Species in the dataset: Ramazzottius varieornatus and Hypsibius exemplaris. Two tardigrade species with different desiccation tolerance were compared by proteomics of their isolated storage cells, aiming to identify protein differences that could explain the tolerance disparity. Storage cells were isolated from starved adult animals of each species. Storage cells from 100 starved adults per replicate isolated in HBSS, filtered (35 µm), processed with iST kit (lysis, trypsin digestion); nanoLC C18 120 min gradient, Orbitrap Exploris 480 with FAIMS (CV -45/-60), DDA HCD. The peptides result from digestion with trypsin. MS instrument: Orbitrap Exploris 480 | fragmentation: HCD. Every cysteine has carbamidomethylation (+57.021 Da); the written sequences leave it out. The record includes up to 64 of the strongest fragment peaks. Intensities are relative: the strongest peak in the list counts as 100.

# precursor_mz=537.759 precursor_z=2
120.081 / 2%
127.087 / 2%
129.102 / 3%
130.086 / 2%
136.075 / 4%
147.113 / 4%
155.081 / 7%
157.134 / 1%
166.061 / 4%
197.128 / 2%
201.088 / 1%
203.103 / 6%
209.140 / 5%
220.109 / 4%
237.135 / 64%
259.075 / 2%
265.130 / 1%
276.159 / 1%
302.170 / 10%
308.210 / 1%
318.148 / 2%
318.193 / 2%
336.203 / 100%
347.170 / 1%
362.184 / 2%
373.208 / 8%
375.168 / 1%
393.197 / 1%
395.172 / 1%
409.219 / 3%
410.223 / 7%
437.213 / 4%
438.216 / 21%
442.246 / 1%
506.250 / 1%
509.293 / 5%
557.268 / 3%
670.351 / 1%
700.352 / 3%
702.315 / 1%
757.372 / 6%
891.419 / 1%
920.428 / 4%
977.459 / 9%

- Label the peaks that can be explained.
  y1 +K = 147.113, y2 +E = 276.159, y3 +P = 373.208, y6 +PTE = 700.352, y7 +G = 757.372, y8 +Y = 920.428, y9 +G = 977.459, b2 +PG = 155.081, b3 +Y = 318.148, b4 +G = 375.168, b7 +PTE = 702.315, y1-H2O = 129.102, y1-NH3 = 130.086, a2 = 127.087, a4 = 347.170, immonium Y = 136.075

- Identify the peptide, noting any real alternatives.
  PGYGPTEPEK
Estimated probability: 0.99

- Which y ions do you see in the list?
  y1, y2, y3, y6, y7, y8 and y9.

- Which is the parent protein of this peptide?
  Lysophospholipid acyltransferase 7 (RvY_16101-1, A0A1D1VX96, Ramazzottius varieornatus), residues 300 to 309 (not unique: other genes encoding it, 1).

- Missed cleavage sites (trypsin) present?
  No missed cleavages.

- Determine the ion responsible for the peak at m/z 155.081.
  The signal at m/z 155.081 corresponds to b2, namely the first 2 residues (PG), charge 1+.